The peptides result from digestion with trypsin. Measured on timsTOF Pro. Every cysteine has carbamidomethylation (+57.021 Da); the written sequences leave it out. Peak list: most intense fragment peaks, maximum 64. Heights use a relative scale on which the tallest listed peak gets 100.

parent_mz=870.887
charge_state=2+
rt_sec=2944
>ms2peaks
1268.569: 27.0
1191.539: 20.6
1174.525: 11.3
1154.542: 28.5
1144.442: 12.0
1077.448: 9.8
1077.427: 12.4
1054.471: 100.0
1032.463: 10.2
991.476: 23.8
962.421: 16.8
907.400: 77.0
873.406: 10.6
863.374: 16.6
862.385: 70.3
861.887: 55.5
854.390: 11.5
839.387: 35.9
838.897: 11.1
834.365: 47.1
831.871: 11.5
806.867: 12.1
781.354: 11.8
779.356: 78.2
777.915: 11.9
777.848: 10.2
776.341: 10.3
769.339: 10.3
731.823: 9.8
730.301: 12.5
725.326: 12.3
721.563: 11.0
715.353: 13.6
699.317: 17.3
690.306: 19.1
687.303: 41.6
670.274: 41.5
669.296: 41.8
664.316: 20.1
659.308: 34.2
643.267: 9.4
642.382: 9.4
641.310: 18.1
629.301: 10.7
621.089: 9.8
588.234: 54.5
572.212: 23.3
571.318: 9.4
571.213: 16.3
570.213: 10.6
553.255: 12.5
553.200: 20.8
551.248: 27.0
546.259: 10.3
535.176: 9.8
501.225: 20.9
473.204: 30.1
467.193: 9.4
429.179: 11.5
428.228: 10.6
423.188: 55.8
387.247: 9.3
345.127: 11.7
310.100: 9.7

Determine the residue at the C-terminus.
Lysine, symbol K.

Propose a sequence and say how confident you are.
WGTQDVFQDIQEM[Oxidation]K
Conf.: near certain, 99%

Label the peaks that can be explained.
y3 (423.188) | y4 (551.248) | y5 (664.316) | y6 (779.356) | y7 (907.400) | y8 (1054.471) | y10 (1268.569) | y13++ (777.848) | b4 (473.204) | b5 (588.234) | b6 (687.303) | b7 (834.365) | b8 (962.421) | b9 (1077.448) | y6-CH4SO (715.353) | y11-NH3++ (690.306) | y13-NH3++ (769.339) | b5-H2O (570.213) | b5-NH3 (571.213) | b6-H2O (669.296) | b6-NH3 (670.274) | a6 (659.308) | precursor-H2O++ (861.887) | precursor-NH3++ (862.385)

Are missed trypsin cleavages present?
Zero missed sites.

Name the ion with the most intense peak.
mz=1054.471; ion=y8; description=the last 8 residues (FQDIQEMK), charge 1+